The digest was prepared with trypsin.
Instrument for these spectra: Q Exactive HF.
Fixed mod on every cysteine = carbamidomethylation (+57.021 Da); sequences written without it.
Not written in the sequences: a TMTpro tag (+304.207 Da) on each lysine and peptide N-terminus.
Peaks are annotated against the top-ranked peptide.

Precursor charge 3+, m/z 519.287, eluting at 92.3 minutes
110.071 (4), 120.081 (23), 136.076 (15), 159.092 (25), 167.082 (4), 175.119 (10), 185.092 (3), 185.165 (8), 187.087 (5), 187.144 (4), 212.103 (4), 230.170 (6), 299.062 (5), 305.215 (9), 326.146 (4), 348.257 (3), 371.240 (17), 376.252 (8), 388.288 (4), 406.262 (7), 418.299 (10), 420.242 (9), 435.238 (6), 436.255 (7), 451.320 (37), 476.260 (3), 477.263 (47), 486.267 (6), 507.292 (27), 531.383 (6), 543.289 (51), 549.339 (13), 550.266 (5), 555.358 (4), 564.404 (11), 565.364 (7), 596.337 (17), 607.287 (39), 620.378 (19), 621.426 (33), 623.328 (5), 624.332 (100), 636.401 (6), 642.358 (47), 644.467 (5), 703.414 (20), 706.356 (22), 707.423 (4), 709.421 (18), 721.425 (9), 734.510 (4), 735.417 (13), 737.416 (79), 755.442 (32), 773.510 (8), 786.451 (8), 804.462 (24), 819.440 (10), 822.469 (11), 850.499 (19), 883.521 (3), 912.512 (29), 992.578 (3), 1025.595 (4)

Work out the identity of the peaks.
175.119 y1 +R | 435.238 y3 +LM[Oxidation] | 550.266 y4 +D | 607.287 y5 +G | 706.356 y6 +V | 819.440 y7 +L | 477.263 b2 +GD | 624.332 b3 +F | 737.416 b4 +I | 850.499 b5 +L | 371.240 y3-CH4SO | 486.267 y4-CH4SO | 543.289 y5-CH4SO | 642.358 y6-CH4SO | 755.442 y7-CH4SO | 596.337 a3 | 709.421 a4 | 120.081 Imm-F | 305.215 cleaved tag

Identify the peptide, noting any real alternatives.
GDFILVGDLM[Oxidation]R
Chance of being right: 0.99

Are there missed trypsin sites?
The peptide contains none.

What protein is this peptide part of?
DNA damage-binding protein 1 (Ddb1, Q9ESW0), residues 918 to 928.